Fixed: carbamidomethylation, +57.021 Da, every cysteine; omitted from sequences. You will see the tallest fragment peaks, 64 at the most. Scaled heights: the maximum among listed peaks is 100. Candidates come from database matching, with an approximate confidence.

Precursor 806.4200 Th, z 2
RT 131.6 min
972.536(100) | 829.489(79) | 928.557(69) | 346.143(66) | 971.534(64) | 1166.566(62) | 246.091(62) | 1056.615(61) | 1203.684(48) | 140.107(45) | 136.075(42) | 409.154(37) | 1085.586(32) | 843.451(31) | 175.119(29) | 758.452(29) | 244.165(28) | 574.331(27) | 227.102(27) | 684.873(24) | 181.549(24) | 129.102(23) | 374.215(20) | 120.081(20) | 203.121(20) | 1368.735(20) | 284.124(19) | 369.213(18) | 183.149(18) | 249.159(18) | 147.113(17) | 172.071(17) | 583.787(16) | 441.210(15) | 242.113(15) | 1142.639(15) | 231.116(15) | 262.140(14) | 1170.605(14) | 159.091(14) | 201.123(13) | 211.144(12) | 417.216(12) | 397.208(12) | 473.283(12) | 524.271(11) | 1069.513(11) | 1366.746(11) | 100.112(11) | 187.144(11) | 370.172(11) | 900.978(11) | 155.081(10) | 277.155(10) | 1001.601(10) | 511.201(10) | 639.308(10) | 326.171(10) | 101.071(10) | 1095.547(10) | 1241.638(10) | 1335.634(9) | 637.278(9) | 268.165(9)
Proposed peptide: MNYFQVAK[Propionyl]TVAQR (highly likely)
PTMs: propionylation on K8; Chemical formula: C72H114N20O20S; Share of listed intensity explained: 35%; Order taken from the database: M1-N2, A11-Q12
Peaks accounted for:
y1 +R	175.119
y3 +AQ	374.215
y4 +V	473.283
y5 +T	574.331
y6 +K[Propionyl]	758.452
y7 +A	829.489
y8 +V	928.557
y9 +Q	1056.615
y10 +F	1203.684
y11 +Y	1366.746
b2 +MN	246.091
b3 +Y	409.154
imm Q	101.071
imm F	120.081
imm Y	136.075

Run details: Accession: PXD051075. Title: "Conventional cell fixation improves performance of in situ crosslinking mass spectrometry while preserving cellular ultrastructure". The study's record names Escherichia coli and Homo sapiens. Live, formaldehyde-fixed or fixed+permeabilized A549 cells labeled with 1 mM NHS ester for 30 min, Tris-quenched, formaldehyde reversed by boiling, SP3 cleanup, trypsin digest, C18 ZipTip; nanoLC C18 50 cm, Orbitrap Eclipse DDA stepped HCD. Conditions of this sample: strain: A549; material: cells; treatment: 4% formaldehyde fixation; dose: 1 mM labeling reagent; time: 30 min labeling; medium: Ham's F-12K with 10% FBS. Protease used: trypsin. Fragmentation was carried out by HCD, with Orbitrap Eclipse as the instrument.